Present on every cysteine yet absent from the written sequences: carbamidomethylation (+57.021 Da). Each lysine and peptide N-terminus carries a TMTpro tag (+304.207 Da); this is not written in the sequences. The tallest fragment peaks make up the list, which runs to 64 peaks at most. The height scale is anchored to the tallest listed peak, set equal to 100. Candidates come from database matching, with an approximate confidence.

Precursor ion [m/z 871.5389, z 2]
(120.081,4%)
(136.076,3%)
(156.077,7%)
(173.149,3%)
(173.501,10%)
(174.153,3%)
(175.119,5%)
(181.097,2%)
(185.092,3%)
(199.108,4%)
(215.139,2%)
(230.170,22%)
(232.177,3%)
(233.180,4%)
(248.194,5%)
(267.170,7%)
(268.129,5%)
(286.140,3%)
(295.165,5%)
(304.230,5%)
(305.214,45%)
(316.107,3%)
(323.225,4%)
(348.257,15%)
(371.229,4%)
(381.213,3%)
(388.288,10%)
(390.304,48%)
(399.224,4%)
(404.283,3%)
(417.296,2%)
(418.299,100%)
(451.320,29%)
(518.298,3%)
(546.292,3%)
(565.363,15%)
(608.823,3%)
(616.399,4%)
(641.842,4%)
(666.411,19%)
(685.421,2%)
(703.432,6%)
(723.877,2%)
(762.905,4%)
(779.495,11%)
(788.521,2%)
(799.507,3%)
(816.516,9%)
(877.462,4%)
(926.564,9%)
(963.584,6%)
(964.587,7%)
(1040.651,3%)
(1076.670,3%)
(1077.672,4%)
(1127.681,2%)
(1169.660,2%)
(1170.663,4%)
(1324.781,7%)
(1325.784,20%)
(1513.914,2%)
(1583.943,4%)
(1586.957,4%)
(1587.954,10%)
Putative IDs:
* IFTLPSVTAGK (confidence 0.95)
PTMs: only the fixed ones; Elemental formula: C69[13C]14H138N14[15N]4O21; Monoisotopic mass: 1741.0635 Da; Intensity explained: 55%; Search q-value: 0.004; Protein's organism: Rattus norvegicus; Neutral mass: 1741.063 Da; Order not fixed by the main ion series: P5-S6, V7-G10
Ion assignments: y1 at 451.320 | y8 at 1076.670 | y10 at 1324.781 | b1 at 418.299 | b2 at 565.363 | b3 at 666.411 | b4 at 779.495 | b6 at 963.584 | a1 at 390.304 | PS internal at 185.092 | TL internal at 215.139 | TLPS internal at 399.224 | immonium F at 120.081 | intact tag at 305.214 | b6 M+1 at 964.587 | y8 M+1 at 1077.672

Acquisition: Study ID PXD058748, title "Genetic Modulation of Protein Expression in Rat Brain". Sample organism: Rattus norvegicus. The sample: material: whole brain. Digestion: trypsin. Precursors were fragmented using HCD; instrument: Orbitrap Fusion.